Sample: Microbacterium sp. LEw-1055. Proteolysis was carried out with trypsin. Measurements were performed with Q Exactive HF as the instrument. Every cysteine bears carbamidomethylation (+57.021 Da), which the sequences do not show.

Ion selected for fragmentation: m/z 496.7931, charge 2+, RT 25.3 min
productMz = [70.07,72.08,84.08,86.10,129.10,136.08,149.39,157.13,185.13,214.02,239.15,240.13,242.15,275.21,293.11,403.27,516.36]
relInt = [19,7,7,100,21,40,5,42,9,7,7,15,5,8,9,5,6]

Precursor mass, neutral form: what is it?
M = (m/z − 1.00728) × 2 = 991.572 Da.

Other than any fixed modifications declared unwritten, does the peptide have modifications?
No modifications to list.

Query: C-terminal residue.
That is lysine (K).

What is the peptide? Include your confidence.
LAYEIQKK (near certain)

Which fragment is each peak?
m/z 84.08: immonium K-NH3
m/z 86.10: immonium L/I
m/z 129.10: y1-H2O
m/z 136.08: immonium Y
m/z 157.13: a2
m/z 185.13: b2
m/z 242.15: internal IQ
m/z 275.21: y2
m/z 293.11: internal YE
m/z 403.27: y3
m/z 516.36: y4

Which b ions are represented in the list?
b2.

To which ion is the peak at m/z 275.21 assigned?
m/z 275.21 = y2; the last 2 residues (KK), charge 1+.

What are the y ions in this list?
y2, y3 and y4.